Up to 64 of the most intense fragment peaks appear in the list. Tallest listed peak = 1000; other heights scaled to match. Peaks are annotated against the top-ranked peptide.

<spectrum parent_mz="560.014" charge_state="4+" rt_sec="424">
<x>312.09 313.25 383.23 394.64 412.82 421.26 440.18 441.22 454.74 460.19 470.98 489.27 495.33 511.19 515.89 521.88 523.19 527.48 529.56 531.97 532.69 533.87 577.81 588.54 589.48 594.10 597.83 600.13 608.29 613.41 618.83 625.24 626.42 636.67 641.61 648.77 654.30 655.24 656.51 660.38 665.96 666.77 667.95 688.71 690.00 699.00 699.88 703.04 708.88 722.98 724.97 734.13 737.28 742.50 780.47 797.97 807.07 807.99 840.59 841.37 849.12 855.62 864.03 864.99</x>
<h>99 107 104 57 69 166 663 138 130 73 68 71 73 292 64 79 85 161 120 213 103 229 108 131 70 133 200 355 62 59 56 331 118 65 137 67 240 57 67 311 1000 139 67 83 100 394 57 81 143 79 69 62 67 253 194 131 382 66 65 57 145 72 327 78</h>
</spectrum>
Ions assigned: 312.09 y2, 383.23 y3, 440.18 y4, 511.19 y5, 625.24 y6, 313.25 y6^2, 421.26 y8^2, 722.98 y14^2, 780.47 y15^2, 849.12 y16^2, 708.88 y20^3, 454.74 b8^2, 533.87 b10^2, 597.83 b11^2, 699.00 b13^2, 742.50 b14^2, 807.07 b15^2, 864.03 b16^2, 600.13 b17^3, 737.28 y7-NH3, 523.19 b5-H2O, 660.38 b6-H2O, 690.00 b13-H2O^2, 797.97 b15-H2O^2, 441.22 y4 isotope, 626.42 y6 isotope
Sequence: LKGNKHDDGTQSDSENAGAHR
Confidence: confident, 99%
Modifications: none; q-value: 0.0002; Species: Mus musculus; Measured neutral mass: 2236.027 Da

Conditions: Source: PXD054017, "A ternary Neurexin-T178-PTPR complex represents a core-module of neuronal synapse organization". Species listed for the study: Mus musculus and Rattus norvegicus. Experimental condition: material: brain membrane fraction; treatment: affinity purification with anti-NRX1-3; method: Orbitrap Elite, CID top10. Proteolysis was carried out with trypsin. MS/MS fragmentation: CID. Fragment m/z values are accurate only to about 0.5.